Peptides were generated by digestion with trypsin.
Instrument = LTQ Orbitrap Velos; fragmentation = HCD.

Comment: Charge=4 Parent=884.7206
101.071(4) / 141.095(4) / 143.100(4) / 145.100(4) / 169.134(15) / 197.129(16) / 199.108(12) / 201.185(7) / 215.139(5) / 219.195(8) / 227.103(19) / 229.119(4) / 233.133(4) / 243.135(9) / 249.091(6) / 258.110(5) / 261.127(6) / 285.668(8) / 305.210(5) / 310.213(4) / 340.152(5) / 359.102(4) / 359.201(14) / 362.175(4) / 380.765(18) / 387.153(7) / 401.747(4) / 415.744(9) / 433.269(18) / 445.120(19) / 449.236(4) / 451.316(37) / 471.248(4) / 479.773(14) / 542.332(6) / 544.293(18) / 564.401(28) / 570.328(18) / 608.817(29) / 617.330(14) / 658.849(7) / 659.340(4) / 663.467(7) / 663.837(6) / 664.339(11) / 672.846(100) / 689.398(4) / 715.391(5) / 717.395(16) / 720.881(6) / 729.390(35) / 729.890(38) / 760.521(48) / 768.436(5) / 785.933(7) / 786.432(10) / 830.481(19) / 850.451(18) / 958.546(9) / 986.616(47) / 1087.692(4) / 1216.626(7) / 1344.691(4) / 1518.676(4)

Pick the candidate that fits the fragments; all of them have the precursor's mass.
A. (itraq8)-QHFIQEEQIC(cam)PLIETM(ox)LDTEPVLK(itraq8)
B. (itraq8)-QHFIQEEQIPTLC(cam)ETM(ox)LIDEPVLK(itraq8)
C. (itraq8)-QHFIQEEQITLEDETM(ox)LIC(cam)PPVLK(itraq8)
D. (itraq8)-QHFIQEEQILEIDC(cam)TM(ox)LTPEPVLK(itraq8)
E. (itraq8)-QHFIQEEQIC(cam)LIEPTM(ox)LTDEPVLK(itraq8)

Option: D; peptide: (itraq8)-QHFIQEEQILEIDC(cam)TM(ox)LTPEPVLK(itraq8).

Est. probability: 99%
Labelled peaks:
ion	m/z
immonium Q	101.07
internal-PV-28	169.13
internal-PV	197.13
internal-TP	199.11
internal-LT	215.14
internal-PE	227.10
internal-ID	229.12
internal-M(ox)L-28	233.13
internal-LE	243.14
internal-TM(ox)	249.09
internal-QE	258.11
internal-M(ox)L	261.13
b2^2+	285.67
whole tag	305.21
internal-PVL	310.21
b3^2+	359.20
internal-TM(ox)L	362.18
y4^2+	380.77
internal-QEE	387.15
b4^2+	415.74
b1	433.27
y1	451.32
internal-LEID	471.25
b5^2+	479.77
a2	542.33
b6^2+	544.29
y2	564.40
b2	570.33
b7^2+	608.82
y3	663.47
b8-18^2+	663.84
b8-17^2+	664.34
b8^2+	672.85
a3	689.40
b3	717.40
b9-17^2+	720.88
b9^2+	729.39
b9^2+ 13C	729.89
y4	760.52
b10^2+	785.93
b10^2+ 13C	786.43
b4	830.48
b11^2+	850.45
b5	958.55
y6	986.62
b7	1216.63
b8	1344.69